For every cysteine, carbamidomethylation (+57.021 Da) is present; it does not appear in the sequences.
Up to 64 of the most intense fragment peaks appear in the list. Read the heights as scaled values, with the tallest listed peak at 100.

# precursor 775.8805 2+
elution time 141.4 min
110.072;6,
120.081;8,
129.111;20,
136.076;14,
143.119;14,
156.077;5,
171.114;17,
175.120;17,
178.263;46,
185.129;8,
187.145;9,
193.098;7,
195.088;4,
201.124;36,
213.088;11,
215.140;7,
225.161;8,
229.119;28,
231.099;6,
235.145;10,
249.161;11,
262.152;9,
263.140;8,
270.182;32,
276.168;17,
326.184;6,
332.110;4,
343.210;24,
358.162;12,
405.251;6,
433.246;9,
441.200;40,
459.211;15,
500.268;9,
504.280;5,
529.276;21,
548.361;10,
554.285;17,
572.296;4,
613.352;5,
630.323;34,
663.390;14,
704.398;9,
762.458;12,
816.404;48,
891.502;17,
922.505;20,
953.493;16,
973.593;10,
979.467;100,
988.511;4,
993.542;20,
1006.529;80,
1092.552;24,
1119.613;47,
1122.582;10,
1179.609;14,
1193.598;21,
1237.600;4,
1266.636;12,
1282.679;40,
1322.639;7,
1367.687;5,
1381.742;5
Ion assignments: 175.12: y1 | 343.21: y3 | 529.28: y5 | 630.32: y6 | 816.40: y7 | 979.47: y8 | 1092.55: y9 | 1193.60: y10 | 1322.64: y11 | 229.12: b2 | 358.16: b3 | 459.21: b4 | 572.30: b5 | 326.18: y3-NH3 | 441.20: b4-H2O | 554.29: b5-H2O | 201.12: a2 | 187.15: int(TI-CO) | 213.09: int(ET-H2O) | 215.14: int(TI) | 231.10: int(ET) | 136.08: imm(Y)
Candidate: DLETIYWTGEPAR
Certainty: near certain
Modified residues: none
Molecular formula: C70H103N17O23
Precursor error: +3.3 ppm
Cleavages seen: 9 of 12
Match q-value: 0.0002
From protein: Histidine ammonia-lyase (hutHe1, Q2K067)
Protein positions: 14-26
Protein's organism: Rhizobium etli
Order taken from the database: D1-L2, G9-E10, P11-A12
Looks chimeric with: LATSGEAFASLIDTR (2+), giving 185.13: b2 | 276.17: y2 | 504.28: y4 | 704.40: y6 | 922.51: y8 | 993.54: y9 | 1122.58: y10 | 1179.61: y11 | 1266.64: y12 | 1367.69: y13

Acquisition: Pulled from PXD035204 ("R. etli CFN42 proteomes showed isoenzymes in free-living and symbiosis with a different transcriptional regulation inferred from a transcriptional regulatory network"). The sample comes from Rhizobium etli CFN 42. Proteolysis was carried out with trypsin. Spectra were acquired by HCD fragmentation; the instrument was LTQ.